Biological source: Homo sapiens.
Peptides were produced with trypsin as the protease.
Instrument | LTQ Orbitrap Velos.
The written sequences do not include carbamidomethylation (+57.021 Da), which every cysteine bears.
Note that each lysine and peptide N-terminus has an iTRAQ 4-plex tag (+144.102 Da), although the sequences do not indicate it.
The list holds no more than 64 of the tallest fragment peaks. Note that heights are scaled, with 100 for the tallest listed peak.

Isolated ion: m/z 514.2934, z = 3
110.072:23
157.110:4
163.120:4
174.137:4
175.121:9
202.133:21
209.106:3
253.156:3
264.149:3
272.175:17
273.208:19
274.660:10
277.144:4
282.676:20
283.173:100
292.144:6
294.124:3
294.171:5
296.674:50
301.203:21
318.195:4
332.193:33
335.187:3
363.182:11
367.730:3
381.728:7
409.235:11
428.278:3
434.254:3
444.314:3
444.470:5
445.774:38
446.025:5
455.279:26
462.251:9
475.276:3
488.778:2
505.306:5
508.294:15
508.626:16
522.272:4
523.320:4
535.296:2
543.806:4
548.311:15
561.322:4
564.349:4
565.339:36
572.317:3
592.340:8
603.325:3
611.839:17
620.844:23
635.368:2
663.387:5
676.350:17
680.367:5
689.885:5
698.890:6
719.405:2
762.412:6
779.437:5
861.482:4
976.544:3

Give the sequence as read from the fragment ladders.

Charge 3+ and m/z 514.2934 put the neutral mass of the precursor at 1539.858 Da.

The y-ion series, read from the C-terminus, with a start of 19.018 (water plus a proton):
y1 175.121: +156.103 = R
y2 272.175: +97.054 = P
y3 428.278: +156.103 = R
y4 565.339: +137.061 = H
y5 680.367: +115.028 = D
y6 779.437: +99.070 = V
End of the y ladder to MH+: 761.43 = a gap of unknown composition

b ions: N-terminus first, starting mass one proton (1.007):
b1 202.133: +201.126 = G with the terminal +144.10
b2 301.203: +99.070 = V
b4 455.279: +154.076 = possibly G + P (order not shown)
b5 592.340: +137.061 = H
b 976.544: +384.204 = a gap of unknown composition

Across the two ladders, b 592.340 to the complement of y 779.437: 170.10 = possibly A + V, or G + L/I (order not shown)

Putting the steps together: GV{154.076}H{170.10}VDHRPR. This is not a full sequence.

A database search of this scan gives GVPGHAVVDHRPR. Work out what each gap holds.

PG accounts for the 154.076 gap (calc. 154.074).
AV accounts for the 170.10 gap (calc. 170.106).
Calculated mass 1539.850 Da; observed 1539.858 Da.

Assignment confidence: almost certain, 99%
Ions assigned: 175.121 [y(1)], 272.175 [y(2)], 428.278 [y(3)], 565.339 [y(4)], 283.173 [y(4)^2], 680.367 [y(5)], 779.437 [y(6)], 475.276 [y(8)^2], 543.806 [y(9)^2], 572.317 [y(10)^2], 620.844 [y(11)^2], 202.133 [b(1)], 301.203 [b(2)], 455.279 [b(4)], 592.340 [b(5)], 296.674 [b(5)^2], 332.193 [b(6)^2], 381.728 [b(7)^2], 976.544 [b(9)], 488.778 [b(9)^2], 157.110 [y(1)-H2O], 548.311 [y(4)-NH3], 274.660 [y(4)-NH3^2], 762.412 [y(6)-NH3], 861.482 [y(7)-NH3], 535.296 [y(9)-NH3^2], 611.839 [y(11)-H2O^2], 174.137 [a(1)], 273.208 [a(2)], 508.294 [precursor-H2O^3], 508.626 [precursor-NH3^3], 209.106 [internal-HA], 292.144 [internal-PGH], 294.171 [internal-HR], 363.182 [internal-PGHA], 462.251 [internal-PGHAV], 561.322 [internal-PGHAVV], 110.072 [immonium H]